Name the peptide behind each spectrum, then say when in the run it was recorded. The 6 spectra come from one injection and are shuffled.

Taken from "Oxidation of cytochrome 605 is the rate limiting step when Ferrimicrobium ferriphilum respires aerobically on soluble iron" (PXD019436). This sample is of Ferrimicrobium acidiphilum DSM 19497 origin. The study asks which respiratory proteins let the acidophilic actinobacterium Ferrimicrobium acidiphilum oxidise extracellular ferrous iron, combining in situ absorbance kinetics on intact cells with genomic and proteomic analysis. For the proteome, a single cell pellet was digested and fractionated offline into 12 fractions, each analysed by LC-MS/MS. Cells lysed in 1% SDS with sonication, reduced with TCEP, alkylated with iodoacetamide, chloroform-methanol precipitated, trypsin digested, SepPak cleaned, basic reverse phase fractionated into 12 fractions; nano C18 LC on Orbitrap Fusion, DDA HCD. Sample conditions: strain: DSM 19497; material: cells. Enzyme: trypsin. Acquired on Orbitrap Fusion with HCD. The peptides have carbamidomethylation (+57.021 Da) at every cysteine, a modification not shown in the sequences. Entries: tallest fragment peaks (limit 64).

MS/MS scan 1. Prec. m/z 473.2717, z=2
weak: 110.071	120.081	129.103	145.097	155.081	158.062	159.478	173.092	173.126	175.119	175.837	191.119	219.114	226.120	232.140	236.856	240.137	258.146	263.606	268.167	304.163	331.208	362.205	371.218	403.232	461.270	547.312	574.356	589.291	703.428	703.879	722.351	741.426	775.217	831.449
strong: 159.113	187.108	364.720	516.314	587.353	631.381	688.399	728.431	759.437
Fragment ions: 145.10 [AT-CO internal] | 155.08 [AT-H2O internal] | 159.11 [a2] | 173.09 [AT internal] | 175.12 [y1] | 187.11 [b2] | 240.14 [b3-H2O] | 258.15 [b3] | 304.16 [y2] | 371.22 [y7-H2O++] | 403.23 [y3] | 516.31 [y4] | 587.35 [y5] | 688.40 [y6] | 741.43 [y7-H2O] | 759.44 [y7]
Putative peptide: SVATALVER (confidence 0.99)
Recorded at 25.6 min

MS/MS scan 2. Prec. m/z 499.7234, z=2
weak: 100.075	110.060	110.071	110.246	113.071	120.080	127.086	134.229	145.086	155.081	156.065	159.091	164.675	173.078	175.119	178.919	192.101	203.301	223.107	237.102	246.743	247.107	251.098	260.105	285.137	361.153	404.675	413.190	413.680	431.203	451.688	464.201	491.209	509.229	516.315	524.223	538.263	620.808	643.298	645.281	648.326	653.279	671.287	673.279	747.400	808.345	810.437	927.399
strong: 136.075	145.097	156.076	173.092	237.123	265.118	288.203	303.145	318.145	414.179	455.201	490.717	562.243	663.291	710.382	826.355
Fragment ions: 110.07 [immonium H] | 120.08 [immonium F] | 136.08 [immonium Y] | 145.10 [a2] | 155.08 [b2-H2O] | 156.08 [y1] | 173.09 [b2] | 237.12 [TY-CO internal] | 247.11 [TY-H2O internal] | 260.11 [MQ internal] | 265.12 [TY internal] | 303.15 [y2] | 318.15 [b3-H2O] | 361.15 [TMQ internal] | 404.68 [y6-H2O++] | 413.19 [y3-H2O] | 413.68 [y6++] | 414.18 [y3-NH3] | 431.20 [y3] | 455.20 [y7-H2O++] | 464.20 [y7++] | 490.72 [p-H2O++] | 491.21 [p-NH3++] | 562.24 [y4] | 645.28 [y5-H2O] | 663.29 [y5] | 808.35 [y6-H2O] | 826.36 [y6] | 927.40 [y7]
Putative peptide: ATYTMQFH (confidence 0.99)
Recorded at 26.3 min

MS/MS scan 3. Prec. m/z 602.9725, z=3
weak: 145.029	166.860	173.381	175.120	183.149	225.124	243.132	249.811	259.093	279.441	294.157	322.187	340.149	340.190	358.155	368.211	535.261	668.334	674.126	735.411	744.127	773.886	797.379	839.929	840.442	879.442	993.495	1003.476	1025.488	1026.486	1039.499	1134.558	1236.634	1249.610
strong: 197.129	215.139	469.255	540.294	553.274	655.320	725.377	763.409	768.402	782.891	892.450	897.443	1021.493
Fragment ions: 175.12 [y1] | 215.14 [a2] | 225.12 [b2-H2O] | 243.13 [b2] | 259.09 [EE internal] | 322.19 [y2] | 340.15 [b3-H2O] | 358.16 [b3] | 469.26 [y3] | 540.29 [y4] | 553.27 [b5-H2O] | 655.32 [y5] | 668.33 [b6] | 725.38 [y12++] | 763.41 [b7-H2O] | 768.40 [y6] | 773.89 [y13-H2O++] | 782.89 [y13++] | 879.44 [y7-H2O] | 892.45 [b8-H2O] | 897.44 [y7] | 1021.49 [b9-H2O] | 1026.49 [y8] | 1039.50 [b9] | 1236.63 [y10] | 1249.61 [b11-H2O]
Putative peptide: EIDGRPIEELDAFFR (confidence 0.99)
Recorded at 40.7 min

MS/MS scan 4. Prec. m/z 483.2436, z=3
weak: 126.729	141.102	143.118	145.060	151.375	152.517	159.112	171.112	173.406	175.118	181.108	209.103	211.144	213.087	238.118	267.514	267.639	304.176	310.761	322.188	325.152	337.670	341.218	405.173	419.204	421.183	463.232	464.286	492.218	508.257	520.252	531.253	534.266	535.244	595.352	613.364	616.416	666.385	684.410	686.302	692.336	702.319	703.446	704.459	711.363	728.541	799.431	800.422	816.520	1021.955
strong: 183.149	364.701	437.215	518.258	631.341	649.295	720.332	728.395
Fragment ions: 181.11 [a2] | 183.15 [PI-CO internal] | 209.10 [b2] | 211.14 [PI internal] | 213.09 [DP internal] | 267.64 [b5++] | 304.18 [b3-H2O] | 322.19 [b3] | 325.15 [b6++] | 364.70 [y6++] | 405.17 [y3] | 419.20 [b4-H2O] | 437.22 [b4] | 518.26 [y4] | 534.27 [b5] | 631.34 [y5] | 649.30 [b6] | 692.34 [a7] | 702.32 [b7-H2O] | 711.36 [y6-NH3] | 720.33 [b7] | 728.40 [y6] | 799.43 [y7]
Putative peptide: HALDPDAPIIRDD (confidence 0.99)
Recorded at 27.6 min

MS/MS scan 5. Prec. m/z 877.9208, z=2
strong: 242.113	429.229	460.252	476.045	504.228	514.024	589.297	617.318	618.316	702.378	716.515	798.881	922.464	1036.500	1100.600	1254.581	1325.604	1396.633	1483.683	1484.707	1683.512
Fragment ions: 460.25 [y4] | 589.30 [y5] | 702.38 [y6] | 798.88 [y14++] | 922.46 [y8] | 1036.50 [y9] | 1254.58 [y10] | 1325.60 [y11] | 1396.63 [y12] | 1483.68 [y13]
Putative peptide: SALSAAW(diox)NGYLEAVDR (confidence 0.90)
Recorded at 37.5 min

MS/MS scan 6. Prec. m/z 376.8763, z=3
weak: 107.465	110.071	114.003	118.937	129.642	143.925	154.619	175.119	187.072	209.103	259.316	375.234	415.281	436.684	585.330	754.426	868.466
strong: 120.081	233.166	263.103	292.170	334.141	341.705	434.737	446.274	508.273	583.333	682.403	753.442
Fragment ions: 110.07 [immonium H] | 120.08 [immonium F] | 175.12 [y1] | 187.07 [DA internal] | 209.10 [HA internal] | 233.17 [a2] | 263.10 [FD internal] | 292.17 [y5++] | 334.14 [FDA internal] | 341.71 [y6++] | 375.23 [y3] | 434.74 [y8++] | 446.27 [y4] | 508.27 [y9++] | 583.33 [y5] | 682.40 [y6] | 753.44 [y7] | 868.47 [y8]
Putative peptide: IFDAVHASLR (confidence 0.99)
Recorded at 31.8 min